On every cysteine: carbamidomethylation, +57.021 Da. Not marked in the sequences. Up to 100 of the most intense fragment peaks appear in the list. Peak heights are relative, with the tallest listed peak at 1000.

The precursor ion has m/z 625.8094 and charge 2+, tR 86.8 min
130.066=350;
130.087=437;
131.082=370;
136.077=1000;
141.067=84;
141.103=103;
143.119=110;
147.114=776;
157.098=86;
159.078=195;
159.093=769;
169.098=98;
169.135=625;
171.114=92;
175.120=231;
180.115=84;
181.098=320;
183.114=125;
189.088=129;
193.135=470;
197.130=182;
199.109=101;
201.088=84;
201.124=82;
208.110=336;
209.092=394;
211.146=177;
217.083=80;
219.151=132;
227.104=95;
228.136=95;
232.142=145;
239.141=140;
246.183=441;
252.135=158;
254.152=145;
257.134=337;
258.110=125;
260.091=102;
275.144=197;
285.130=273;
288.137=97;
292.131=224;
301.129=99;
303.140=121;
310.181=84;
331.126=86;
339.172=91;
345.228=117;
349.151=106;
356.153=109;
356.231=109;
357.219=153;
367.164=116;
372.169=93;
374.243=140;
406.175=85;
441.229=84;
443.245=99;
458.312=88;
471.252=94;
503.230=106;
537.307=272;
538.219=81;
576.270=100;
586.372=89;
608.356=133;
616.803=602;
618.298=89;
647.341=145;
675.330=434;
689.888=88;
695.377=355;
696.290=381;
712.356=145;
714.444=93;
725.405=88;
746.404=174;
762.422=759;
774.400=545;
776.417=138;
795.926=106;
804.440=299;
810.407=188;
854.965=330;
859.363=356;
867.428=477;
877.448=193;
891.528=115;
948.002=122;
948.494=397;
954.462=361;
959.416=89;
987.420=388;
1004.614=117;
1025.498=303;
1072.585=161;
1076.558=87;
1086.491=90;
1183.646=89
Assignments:
147.114,y(1)
246.183,y(2)
374.243,y(3)
537.307,y(4)
695.377,y(6)
810.407,y(7)
867.428,y(8)
954.462,y(9)
1025.498,y(10)
130.087,y(1)-NH3
356.231,y(3)-H2O
357.219,y(3)-NH3
208.110,b(2)-H2O
209.092,b(2)-NH3
367.164,b(4)-NH3
859.363,b(9)-H2O
987.420,b(10)-H2O
1086.491,b(11)-H2O
616.803,parent-H2O^2+
260.091,int(SGD)
331.126,int(ASGD)
136.077,immonium Y
Rank 1: QPASGDSAYQVK - very high, 99%
PTMs: none
Calculated monoisotopic mass: 1249.5939 Da
Mass error: +8.3 ppm
Matched intensity: 35%
Bonds covered: 9 of 11
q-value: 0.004

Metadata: Derived from Bombyx mori. Sample conditions: material: whole animal; time: egg, freshly laid (white); stage: egg. Peptides were generated by digestion with trypsin. Precursors were fragmented using HCD; instrument: Orbitrap Exploris 480.